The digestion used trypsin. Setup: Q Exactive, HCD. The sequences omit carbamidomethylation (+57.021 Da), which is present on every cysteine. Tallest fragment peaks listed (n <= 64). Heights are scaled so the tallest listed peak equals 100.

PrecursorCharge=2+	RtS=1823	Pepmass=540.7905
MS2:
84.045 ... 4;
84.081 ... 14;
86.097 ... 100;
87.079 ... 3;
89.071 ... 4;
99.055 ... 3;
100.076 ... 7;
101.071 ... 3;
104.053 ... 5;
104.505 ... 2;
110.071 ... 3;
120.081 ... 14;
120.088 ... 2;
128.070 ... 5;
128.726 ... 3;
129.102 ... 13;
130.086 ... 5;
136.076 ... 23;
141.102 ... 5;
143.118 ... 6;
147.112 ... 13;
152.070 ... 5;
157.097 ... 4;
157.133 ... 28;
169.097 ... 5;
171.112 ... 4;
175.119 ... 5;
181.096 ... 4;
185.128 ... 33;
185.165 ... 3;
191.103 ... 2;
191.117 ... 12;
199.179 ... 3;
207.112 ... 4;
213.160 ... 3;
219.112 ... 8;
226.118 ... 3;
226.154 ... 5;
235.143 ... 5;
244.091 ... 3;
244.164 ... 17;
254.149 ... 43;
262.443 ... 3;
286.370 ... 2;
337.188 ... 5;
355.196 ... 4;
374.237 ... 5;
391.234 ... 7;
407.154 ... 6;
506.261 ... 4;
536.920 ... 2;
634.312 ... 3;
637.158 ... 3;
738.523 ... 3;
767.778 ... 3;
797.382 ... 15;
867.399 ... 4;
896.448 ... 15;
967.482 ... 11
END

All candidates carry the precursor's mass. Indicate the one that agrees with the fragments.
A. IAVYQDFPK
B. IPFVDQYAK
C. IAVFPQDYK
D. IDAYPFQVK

The answer is A. Number of matched b and y ions: 9 for A, 2 for B, 5 for C and 3 for D.

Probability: 0.99
Fragment ions:
imm. Q-17 84.045
imm. K-17 84.081
imm. L/I 86.097
imm. Q 101.071
imm. F 120.081
y1-18 129.102
y1-17 130.086
imm. Y 136.076
int AV-28 143.118
y1 147.112
a2 157.133
int AV 171.112
b2 185.128
y2-18 226.154
int QD 244.091
y2 244.164
y3 391.234
int YQD 407.154
y4 506.261
y5 634.312
y6 797.382
y7 896.448
y8 967.482